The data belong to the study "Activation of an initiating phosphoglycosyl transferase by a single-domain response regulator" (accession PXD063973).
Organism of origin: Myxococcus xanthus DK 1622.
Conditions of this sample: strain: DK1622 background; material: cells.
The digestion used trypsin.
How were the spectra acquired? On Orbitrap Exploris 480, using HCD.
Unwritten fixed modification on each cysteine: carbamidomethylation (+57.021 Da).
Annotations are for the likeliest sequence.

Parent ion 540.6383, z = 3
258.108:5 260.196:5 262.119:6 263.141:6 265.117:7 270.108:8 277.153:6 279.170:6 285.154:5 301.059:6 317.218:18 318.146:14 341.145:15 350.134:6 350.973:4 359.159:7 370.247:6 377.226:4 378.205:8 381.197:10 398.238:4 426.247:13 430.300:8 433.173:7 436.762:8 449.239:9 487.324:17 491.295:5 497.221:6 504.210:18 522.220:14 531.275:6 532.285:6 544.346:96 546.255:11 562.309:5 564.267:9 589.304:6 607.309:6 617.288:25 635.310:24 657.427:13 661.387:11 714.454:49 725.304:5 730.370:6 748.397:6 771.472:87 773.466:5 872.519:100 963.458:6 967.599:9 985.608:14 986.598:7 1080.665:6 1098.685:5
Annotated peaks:
ion	m/z
y2 +LK	260.196
y3 +G	317.218
y4 +L	430.300
y5 +G	487.324
y6 +G	544.346
y7 +L	657.427
y8 +G	714.454
y9 +G	771.472
y10 +T	872.519
y10++	436.762
y11 +I	985.608
y12 +L	1098.685
b3 +ADA	258.108
b4 +T	359.159
b5 +Y	522.220
b6 +L	635.310
b7 +I	748.397
y11-H2O	967.599
y12-H2O	1080.665
b4-H2O	341.145
b5-H2O	504.210
b6-H2O	617.288
b7-H2O	730.370
a6	607.309
internal-TY	265.117
internal-YL	277.153
internal-GGLG	285.154
internal-TYL	378.205
internal-ATYL	449.239
Leading candidate: ADATYLITGGLGGLGLK
Confidence: 99%
Molecular formula: C73H122N18O23
Calculated monoisotopic mass: 1618.8930 Da
Explained intensity: 76%
Cleavages seen: 13 of 16
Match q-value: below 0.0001
Measured neutral mass: 1618.893 Da
Order not shown by the fragments: A1-A3, L16-K17